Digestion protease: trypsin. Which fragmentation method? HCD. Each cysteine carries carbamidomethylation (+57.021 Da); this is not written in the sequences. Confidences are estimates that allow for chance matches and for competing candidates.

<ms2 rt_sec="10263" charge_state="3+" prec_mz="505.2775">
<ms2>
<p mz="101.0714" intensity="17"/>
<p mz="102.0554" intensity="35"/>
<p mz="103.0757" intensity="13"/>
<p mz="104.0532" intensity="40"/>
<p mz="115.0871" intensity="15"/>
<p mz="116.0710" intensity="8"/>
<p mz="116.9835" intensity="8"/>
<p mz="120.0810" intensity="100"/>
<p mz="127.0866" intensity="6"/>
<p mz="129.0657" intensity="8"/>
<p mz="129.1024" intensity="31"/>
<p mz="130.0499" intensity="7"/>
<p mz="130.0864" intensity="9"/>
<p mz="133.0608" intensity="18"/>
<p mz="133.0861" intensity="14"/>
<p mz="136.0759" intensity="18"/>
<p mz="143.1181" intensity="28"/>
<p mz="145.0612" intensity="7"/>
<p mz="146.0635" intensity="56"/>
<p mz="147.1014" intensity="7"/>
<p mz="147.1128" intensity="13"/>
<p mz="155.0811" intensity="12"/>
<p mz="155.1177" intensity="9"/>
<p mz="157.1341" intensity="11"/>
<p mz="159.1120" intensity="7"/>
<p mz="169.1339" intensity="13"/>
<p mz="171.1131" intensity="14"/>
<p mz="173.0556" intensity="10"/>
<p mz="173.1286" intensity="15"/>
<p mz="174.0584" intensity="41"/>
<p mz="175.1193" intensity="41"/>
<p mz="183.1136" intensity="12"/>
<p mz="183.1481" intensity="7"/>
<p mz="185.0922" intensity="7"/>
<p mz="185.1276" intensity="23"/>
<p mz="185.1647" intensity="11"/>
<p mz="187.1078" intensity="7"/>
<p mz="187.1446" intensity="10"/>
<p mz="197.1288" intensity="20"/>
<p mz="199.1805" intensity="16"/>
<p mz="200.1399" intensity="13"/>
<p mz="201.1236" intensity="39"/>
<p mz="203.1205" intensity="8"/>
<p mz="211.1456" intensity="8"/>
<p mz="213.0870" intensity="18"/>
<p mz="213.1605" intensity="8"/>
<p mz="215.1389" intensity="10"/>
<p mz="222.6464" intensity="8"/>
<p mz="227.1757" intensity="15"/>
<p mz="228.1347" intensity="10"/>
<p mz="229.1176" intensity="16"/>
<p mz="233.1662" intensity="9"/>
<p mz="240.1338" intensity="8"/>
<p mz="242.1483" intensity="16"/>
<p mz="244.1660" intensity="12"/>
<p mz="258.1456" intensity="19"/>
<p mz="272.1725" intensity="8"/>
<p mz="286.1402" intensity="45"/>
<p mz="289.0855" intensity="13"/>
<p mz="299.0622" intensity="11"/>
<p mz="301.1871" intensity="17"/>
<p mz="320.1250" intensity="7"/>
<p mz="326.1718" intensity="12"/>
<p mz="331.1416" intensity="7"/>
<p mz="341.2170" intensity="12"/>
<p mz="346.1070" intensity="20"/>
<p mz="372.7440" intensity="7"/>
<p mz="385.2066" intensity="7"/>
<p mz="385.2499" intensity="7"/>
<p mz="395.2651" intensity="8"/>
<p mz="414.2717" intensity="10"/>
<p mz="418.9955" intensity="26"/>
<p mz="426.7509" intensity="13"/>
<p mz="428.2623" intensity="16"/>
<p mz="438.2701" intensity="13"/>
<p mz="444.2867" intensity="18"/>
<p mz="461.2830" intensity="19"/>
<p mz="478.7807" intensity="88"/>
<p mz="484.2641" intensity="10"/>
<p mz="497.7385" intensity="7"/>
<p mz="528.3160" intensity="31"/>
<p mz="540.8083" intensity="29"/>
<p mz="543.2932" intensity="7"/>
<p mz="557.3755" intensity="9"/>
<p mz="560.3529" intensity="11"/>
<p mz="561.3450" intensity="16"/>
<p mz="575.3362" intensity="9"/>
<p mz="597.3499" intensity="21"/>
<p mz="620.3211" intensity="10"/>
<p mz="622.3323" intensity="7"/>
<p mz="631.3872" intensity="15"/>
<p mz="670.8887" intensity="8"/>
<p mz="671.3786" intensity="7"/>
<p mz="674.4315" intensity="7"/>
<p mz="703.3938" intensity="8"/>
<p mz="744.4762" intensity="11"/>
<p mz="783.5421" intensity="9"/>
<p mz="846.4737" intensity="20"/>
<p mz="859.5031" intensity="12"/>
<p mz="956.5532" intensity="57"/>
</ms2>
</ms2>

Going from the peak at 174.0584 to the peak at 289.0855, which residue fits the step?
The peaks are 115.0271 apart, matching aspartate (D) with residue mass 115.0269.

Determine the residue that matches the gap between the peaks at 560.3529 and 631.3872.
A residue mass of 71.0371, that of alanine (A), matches the observed gap of 71.0343.

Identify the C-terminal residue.
The residue is arginine (R).

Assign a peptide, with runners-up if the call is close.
{"[+42.0106]-MDGIVPDIAVGTKR": "probable, 90%"}

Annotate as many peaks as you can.
  104.0532 imm(M)
  146.0635 a1
  174.0584 b1
  175.1193 y1
  228.1347 internal AVG
  240.1338 internal VGT-H2O
  258.1456 internal VGT
  286.1402 internal DGI
  289.0855 b2
  326.1718 internal PDI
  341.2170 internal IAVG
  346.1070 b3
  372.7440 y7++
  385.2066 internal DGIV
  461.2830 y4
  478.7807 y9++
  528.3160 y10++
  560.3529 y5
  631.3872 y6
  670.8887 y13++
  744.4762 y7
  859.5031 y8
  956.5532 y9

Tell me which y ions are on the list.
y1, y4, y5, y6, y7, y8, y9, y10 and y13.

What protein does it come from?
Polypyrimidine tract-binding protein 1 (PTBP1, P26599), residues 1 to 14.

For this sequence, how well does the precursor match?
The mass error is +9.0 ppm, as the calculated m/z is 505.2729.

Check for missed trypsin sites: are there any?
Uncut after K13; total 1.